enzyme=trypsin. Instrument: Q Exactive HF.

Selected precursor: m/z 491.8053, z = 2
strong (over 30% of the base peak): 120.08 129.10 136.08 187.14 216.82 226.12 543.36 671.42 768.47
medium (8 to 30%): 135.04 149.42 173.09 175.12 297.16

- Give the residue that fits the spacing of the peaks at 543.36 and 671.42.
  The residue matching the gap of 128.06 is glutamine (Q), residue mass 128.06.

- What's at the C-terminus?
  Arginine [R].

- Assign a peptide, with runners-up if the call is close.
  LTPQALLAR, probability 99%

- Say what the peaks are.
  175.12 = y1 | 187.14 = a2 | 226.12 = internal-PQ | 297.16 = internal-PQA | 543.36 = y5 | 671.42 = y6 | 768.47 = y7

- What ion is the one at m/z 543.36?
  m/z 543.36, ion y5, the last 5 residues (ALLAR), charge 1+.

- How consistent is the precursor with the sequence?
  The calculated m/z comes out at 491.8058, for an error of -1.1 ppm.

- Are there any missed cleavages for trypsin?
  It has none.